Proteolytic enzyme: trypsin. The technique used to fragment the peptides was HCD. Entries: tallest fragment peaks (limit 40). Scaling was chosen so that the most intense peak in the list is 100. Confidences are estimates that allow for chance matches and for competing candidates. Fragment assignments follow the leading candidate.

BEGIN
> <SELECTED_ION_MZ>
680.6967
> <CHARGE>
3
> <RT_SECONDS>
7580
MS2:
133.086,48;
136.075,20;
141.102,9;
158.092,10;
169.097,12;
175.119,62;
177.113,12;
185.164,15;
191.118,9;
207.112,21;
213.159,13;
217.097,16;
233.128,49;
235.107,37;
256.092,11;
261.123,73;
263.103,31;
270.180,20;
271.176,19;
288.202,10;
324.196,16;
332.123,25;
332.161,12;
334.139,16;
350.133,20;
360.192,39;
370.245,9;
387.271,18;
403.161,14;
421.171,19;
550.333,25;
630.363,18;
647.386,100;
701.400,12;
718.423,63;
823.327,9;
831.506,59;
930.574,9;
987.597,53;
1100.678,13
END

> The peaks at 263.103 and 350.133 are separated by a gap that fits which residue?
The gap amounts to 87.030; the matching residue is serine (S) at residue mass 87.032.

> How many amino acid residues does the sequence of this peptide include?
19 residues in total.

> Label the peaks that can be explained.
175.12,y(1)
288.20,y(2)
387.27,y(3)
550.33,y(4)
647.39,y(5)
324.20,y(5)++
718.42,y(6)
831.51,y(7)
930.57,y(8)
987.60,y(9)
1100.68,y(10)
263.10,b(2)
350.13,b(3)
158.09,y(1)-NH3
271.18,y(2)-NH3
370.25,y(3)-NH3
630.36,y(5)-NH3
701.40,y(6)-NH3
332.12,b(3)-H2O
823.33,b(8)-H2O
235.11,a(2)
141.10,internal AP-CO
169.10,internal AP
185.16,internal VL-CO
213.16,internal VL
233.13,internal PY-CO
261.12,internal PY
270.18,internal VLG
332.16,internal APY
334.14,internal FAD
360.19,internal PYV
421.17,internal DSFA
136.08,imm Y

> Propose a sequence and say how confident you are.
- FDSFADASVLGVLAPYVLR | 0.99

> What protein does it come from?
Retinol-binding protein 3 (RBP3, P10745), residues 444 to 462.

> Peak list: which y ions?
y1, y2, y3, y4, y5, y6, y7, y8, y9 and y10.

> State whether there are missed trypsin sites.
Missed sites: 0.

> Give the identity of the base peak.
Identity of m/z 647.386: y(5) - the last 5 residues (PYVLR), charge 1+.